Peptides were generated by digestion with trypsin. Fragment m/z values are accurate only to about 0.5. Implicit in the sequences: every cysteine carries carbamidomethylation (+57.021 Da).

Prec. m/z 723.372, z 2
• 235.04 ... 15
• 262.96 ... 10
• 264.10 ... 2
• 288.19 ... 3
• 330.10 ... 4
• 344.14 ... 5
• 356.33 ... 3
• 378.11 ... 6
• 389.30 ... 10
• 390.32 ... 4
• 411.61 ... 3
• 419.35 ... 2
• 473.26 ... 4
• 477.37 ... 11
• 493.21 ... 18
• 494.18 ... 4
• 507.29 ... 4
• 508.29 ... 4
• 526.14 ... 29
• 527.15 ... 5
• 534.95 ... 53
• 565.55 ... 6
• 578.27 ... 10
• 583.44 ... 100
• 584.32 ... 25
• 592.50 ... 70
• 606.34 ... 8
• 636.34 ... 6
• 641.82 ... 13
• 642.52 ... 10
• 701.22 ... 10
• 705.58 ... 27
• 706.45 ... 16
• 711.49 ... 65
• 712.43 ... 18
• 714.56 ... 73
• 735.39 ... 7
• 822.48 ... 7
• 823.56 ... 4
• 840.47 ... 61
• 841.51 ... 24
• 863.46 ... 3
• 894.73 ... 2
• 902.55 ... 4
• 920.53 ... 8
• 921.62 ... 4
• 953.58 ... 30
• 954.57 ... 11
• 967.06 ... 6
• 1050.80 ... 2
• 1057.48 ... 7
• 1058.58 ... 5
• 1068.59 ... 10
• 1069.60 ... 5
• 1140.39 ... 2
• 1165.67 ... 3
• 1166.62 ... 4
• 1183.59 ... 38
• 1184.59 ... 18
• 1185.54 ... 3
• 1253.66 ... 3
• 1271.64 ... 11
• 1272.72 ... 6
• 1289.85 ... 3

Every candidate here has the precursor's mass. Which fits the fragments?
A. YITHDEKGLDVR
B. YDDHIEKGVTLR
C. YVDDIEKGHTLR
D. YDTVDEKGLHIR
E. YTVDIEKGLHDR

C, which is YVDDIEKGHTLR. Matches (b and y ions) = 9 for A, 8 for B, 24 for C, 6 for D and 5 for E.

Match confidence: very strong
Identified fragments: 288.19 y2, 389.30 y3, 583.44 y5, 711.49 y6, 356.33 y6++, 840.47 y7, 953.58 y8, 477.37 y8++, 1068.59 y9, 534.95 y9++, 1183.59 y10, 592.50 y10++, 641.82 y11++, 262.96 b2, 378.11 b3, 493.21 b4, 606.34 b5, 735.39 b6, 863.46 b7, 920.53 b8, 1057.48 b9, 1271.64 b11, 822.48 y7-H2O, 1165.67 y10-H2O, 1166.62 y10-NH3, 902.55 b8-H2O, 1253.66 b11-H2O, 235.04 a2, 578.27 a5, 714.56 parent-H2O++, 390.32 y3 M+1, 494.18 b4 M+1, 584.32 y5 M+1, 712.43 y6 M+1, 823.56 y7-H2O M+1, 841.51 y7 M+1, 921.62 b8 M+1, 954.57 y8 M+1, 1058.58 b9 M+1, 1069.60 y9 M+1, 1184.59 y10 M+1, 1272.72 b11 M+1